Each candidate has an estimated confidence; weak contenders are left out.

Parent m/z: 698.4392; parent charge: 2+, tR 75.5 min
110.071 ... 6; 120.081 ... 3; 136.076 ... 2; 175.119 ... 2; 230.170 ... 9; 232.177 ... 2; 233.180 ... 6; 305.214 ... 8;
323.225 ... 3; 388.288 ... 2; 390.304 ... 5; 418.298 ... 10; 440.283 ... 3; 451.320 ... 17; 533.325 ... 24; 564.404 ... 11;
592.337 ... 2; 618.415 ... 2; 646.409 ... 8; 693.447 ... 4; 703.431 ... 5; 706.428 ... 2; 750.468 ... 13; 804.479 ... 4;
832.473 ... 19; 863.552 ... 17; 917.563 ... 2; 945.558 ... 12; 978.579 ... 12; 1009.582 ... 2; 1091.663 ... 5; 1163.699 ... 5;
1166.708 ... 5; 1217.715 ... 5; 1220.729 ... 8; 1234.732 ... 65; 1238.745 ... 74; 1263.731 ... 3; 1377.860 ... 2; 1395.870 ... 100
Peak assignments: precursor (1395.870); b2 (533.325); b5 (832.473); y5 (863.552); y1 (451.320); y4 (750.468); y6 (978.579); b6 (945.558); y2 (564.404); b1 (418.298); b3 (646.409); tag ion (305.214); b4 (703.431); a1 (390.304); y3 (693.447); a5 (804.479); a6 (917.563); a3 (618.415)
Candidate: [+304.2071]-LDLGELK[+304.2071], probability 90%; or [+304.2071]-LDIGEIK[+304.2071], probability 5%
Mass alone cannot separate the I and L versions.
Elemental formula: C51[13C]14H112N10[15N]4O18
Error: +0.6 ppm
Intensity explained: 56%
Bond coverage: 6 of 6
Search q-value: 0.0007
Measured neutral mass: 1394.864 Da

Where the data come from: The biological source of the sample is Rattus norvegicus. Young adult (8 weeks) and aged (70 weeks) rats received ethanol or water by gavage every other day ten times, then were tested for spatial memory and behavioral flexibility. Hippocampal proteomes and phosphoproteomes were compared between ethanol- and water-treated rats within each age group using TMTpro multiplexing, with one plex per age group fractionated into many runs. Experimental condition: material: hippocampus; time: aged (70 weeks old at start); tmt mix: ethanol gavage and water gavage rats; fraction: 6. The protein sample was treated with trypsin for digestion. Instrument for these spectra: Q Exactive HF.